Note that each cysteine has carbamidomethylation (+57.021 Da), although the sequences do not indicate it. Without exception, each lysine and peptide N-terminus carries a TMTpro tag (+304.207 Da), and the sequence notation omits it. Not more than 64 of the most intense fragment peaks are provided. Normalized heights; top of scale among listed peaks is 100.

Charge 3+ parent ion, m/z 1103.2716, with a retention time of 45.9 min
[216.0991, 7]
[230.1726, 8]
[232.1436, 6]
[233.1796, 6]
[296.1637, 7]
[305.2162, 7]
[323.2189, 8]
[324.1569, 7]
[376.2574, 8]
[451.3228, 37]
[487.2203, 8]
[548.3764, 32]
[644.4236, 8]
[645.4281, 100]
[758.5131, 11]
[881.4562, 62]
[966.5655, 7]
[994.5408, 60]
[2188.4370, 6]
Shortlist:
1) ASSTTELPPEYLTSPLSQQSQLPPK, 0.90
PTMs: only the fixed ones | Monoisotopic mass: 3306.7844 Da | Mass error: +2.6 ppm | Source protein: Hepatocyte growth factor-regulated tyrosine kinase substrate (Hgs, Q99LI8) | Taxon: Mus musculus | Neutral mass: 3306.793 Da | Order not shown by the fragments: S2-E6, P8-Q21
Interpreted peaks: 451.32: y1; 548.38: y2; 645.43: y3; 323.22: y3++; 758.51: y4; 376.26: b1; 881.46: b6; 994.54: b7; 216.10: int SQ; 324.16: int PPE; 487.22: int PPEY; 305.22: cleaved tag

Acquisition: The sample under study is from Mus musculus. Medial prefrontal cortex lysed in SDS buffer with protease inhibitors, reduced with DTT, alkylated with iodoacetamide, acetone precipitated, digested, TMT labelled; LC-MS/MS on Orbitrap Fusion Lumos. Sample conditions: material: medial prefrontal cortex. Enzyme: trypsin. Note that the instrument was Orbitrap Fusion Lumos.